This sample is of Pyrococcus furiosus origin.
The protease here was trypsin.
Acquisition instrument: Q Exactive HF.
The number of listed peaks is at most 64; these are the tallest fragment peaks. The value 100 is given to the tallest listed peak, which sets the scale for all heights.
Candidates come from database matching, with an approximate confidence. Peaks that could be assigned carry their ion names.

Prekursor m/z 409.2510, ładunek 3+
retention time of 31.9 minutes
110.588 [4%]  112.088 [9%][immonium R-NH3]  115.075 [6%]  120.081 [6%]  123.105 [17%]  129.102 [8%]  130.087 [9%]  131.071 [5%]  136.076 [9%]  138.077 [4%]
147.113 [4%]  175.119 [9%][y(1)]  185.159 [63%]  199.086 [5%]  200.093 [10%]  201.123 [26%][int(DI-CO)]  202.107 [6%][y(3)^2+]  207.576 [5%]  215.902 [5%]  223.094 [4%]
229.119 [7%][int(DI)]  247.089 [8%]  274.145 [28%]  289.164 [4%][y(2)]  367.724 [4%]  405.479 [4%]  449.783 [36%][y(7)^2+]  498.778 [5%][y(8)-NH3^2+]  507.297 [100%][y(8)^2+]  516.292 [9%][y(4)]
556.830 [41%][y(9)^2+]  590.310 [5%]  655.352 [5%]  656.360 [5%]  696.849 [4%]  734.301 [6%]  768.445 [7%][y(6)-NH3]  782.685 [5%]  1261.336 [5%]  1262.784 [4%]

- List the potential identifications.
  LVDIIRINNR
P(correct): 0.99